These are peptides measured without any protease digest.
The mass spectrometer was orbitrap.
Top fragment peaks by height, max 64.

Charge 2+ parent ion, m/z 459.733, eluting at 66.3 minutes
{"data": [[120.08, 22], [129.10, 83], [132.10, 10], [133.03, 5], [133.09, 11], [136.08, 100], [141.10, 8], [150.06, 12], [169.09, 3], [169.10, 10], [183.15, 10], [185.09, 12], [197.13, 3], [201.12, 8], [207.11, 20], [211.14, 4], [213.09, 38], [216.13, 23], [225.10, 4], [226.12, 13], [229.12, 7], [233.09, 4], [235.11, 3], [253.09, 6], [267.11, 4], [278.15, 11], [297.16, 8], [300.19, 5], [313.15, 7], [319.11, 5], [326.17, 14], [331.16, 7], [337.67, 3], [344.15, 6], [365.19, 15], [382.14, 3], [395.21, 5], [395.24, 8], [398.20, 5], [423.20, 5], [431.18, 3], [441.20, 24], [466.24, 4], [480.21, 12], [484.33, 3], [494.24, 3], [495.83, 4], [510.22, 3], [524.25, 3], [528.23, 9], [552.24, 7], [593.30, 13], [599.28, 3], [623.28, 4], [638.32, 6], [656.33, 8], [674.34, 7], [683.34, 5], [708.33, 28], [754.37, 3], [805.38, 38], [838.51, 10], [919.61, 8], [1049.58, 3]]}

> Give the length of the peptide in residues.
8 residues long.

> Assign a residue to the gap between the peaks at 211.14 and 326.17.
The observed gap, 115.03, agrees with the residue mass of aspartate (D), 115.03.

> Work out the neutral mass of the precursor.
From (m/z − 1.00728) × 2 we get 917.451 Da.

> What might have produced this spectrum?
LPDIDSKM
P(correct): 99%

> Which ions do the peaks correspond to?
150.06 is y1, 183.15 is a2, 211.14 is b2, 278.15 is y2, 297.16 is y5²⁺, 313.15 is int. DSK-H2O, 326.17 is b3, 331.16 is int. DSK, 344.15 is int. DID, 365.19 is y3, 431.18 is int. DIDS, 441.20 is int. PDID, 480.21 is y4, 528.23 is int. PDIDS, 593.30 is y5, 656.33 is int. PDIDSK, 708.33 is y6, 805.38 is y7

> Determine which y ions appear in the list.
y1, y2, y3, y4, y5, y6 and y7.

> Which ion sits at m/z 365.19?
The ion observed at m/z 365.19 is y3. It represents the last 3 residues (SKM), charge 1+.